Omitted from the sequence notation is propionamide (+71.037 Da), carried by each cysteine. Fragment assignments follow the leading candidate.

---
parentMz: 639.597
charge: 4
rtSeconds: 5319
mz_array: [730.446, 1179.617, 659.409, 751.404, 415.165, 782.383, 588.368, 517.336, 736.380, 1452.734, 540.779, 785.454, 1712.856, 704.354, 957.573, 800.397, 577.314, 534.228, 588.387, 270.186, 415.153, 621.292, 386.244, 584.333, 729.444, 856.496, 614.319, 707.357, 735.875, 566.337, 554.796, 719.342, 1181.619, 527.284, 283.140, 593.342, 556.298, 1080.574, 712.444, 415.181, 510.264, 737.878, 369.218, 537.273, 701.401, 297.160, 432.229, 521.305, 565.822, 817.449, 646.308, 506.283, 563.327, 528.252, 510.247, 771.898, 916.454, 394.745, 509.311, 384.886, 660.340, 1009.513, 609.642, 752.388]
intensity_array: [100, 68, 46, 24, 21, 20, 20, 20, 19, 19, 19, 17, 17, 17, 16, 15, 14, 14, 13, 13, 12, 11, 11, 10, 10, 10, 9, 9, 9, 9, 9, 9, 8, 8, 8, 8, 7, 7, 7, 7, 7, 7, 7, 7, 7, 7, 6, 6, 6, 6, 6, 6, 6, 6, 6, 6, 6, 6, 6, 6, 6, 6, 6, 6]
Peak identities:
* 517.336 = y_5
* 588.368 = y_6 +A
* 659.409 = y_7 +A
* 730.446 = y_8 +A
* 957.573 = y_10 +NI
* 782.383 = b_7
* 1009.513 = b_10 +LGG
* 540.779 = b_11++ +A
* 1179.617 = b_12 +V
* 707.357 = b_14++ +FS
* 735.875 = b_15++ +G
* 1712.856 = b_18 +AGN
* 712.444 = y_8-H2O
* 563.327 = y_13-NH3++
* 1452.734 = b_15-H2O
Peptide: TKEQASHLGGAVFSGAGNIAAATGLVK
ID confidence: 90%
Modified residues: none
Chemical formula: C111H183N33O36
Monoisotopic mass: 2554.3503 Da
Intensity explained: 45%
Backbone bonds with an ion: 12 of 26
Source protein: Beta-synuclein (SNCB, Q16143)
Location: 59-85
Taxon: Homo sapiens
Precursor neutral mass: 2554.359 Da
Order not shown by the fragments: T1-H7, L8-G10, F13-S14, A16-G17, T23-K27

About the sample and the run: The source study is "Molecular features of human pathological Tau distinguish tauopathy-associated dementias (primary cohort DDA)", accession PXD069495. The sample derives from Homo sapiens. Sample details: material: cerebral cortex; clinical group: chronic traumatic encephalopathy; extract: sarkosyl-insoluble fraction. The digest was prepared with trypsin. MS instrument: timsTOF Pro.